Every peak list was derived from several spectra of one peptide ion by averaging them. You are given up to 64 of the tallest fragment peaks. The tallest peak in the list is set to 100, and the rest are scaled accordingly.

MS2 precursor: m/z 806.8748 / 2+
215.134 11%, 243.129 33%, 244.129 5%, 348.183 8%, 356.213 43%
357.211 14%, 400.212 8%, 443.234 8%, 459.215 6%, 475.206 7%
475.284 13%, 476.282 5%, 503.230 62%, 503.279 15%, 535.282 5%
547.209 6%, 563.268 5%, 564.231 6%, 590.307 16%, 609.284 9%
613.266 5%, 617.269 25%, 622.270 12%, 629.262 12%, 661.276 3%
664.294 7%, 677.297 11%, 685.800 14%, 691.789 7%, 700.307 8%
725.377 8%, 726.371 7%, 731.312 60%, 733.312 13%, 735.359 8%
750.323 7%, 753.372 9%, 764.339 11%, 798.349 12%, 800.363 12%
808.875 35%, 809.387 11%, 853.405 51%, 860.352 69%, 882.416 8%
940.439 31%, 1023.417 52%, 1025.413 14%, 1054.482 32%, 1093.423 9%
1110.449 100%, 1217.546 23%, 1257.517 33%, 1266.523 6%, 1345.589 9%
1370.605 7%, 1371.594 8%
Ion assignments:
503.230 → y4
617.269 → y5 +N
731.312 → y6 +N
860.352 → y7 +E
1023.417 → y8 +Y
1110.449 → y9 +S
1257.517 → y10 +F
629.262 → y10^2
1370.605 → y11 +L
685.800 → y11^2
750.323 → y12^2 +E
243.129 → b2 +LE
356.213 → b3 +L
503.279 → b4 +F
590.307 → b5 +S
753.372 → b6 +Y
882.416 → b7 +E
1093.423 → y9-17
547.209 → y9-17^2
677.297 → y11-17^2
735.359 → b6-18
215.134 → a2
475.284 → a4
725.377 → a6
798.349 → precursor-17^2
348.183 → internal LFS
244.129 → b2+i
357.211 → b3+i
476.282 → a4+i
726.371 → a6+i
1371.594 → y11+i
Putative peptide: LELFSYENNPC(cam)AR
Confidence: 99%
Molecular formula: C70H105N19O23S
Monoisotopic mass: 1611.7351 Da
Residues the ladder does not order: P10-R13

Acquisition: The sample material stems from Zea mays. Frag. method: CID.